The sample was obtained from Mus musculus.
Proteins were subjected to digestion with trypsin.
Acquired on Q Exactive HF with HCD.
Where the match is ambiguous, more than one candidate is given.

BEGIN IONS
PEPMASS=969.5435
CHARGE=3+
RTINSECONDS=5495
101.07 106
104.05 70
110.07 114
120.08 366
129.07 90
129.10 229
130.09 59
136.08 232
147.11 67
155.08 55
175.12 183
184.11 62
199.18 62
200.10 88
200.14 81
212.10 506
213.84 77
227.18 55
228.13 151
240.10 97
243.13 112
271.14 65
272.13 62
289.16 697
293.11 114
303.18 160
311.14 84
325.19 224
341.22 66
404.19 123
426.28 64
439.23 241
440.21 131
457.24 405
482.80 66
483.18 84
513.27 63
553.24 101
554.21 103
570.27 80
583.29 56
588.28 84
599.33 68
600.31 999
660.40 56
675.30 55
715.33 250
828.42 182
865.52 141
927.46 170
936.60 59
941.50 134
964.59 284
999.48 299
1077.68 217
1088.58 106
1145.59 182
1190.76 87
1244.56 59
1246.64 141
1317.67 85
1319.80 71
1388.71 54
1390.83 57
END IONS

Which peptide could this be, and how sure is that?
GVLRPGTALVLLEAQAATGFIIDPVN[Deamidated]NR (98%)

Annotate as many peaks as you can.
mz,ion
101.07,imm(Q)
120.08,imm(F)
129.10,a2
155.08,int. PG
175.12,y1
199.18,int. LL-CO
200.10,int. AQ
227.18,int. LL
243.13,int. LE
271.14,int. AQA
272.13,y2-NH3
289.16,y2
404.19,y3
426.28,b4
482.80,b10 2+
583.29,y5-NH3
600.31,y5
660.40,b13 2+
715.33,y6
828.42,y7
865.52,b9
936.60,a10
941.50,y8
964.59,b10
1077.68,b11
1088.58,y9
1145.59,y10
1190.76,b12
1246.64,y11
1317.67,y12
1319.80,b13
1388.71,y13
1390.83,b14

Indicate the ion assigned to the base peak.
Assignment for m/z 600.31: y5, i.e. the last 5 residues (PVNNR), charge 1+.

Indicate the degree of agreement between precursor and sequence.
Calculation gives m/z 969.5415, hence an error of +2.1 ppm.

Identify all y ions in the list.
y1, y2, y3, y5, y6, y7, y8, y9, y10, y11, y12 and y13.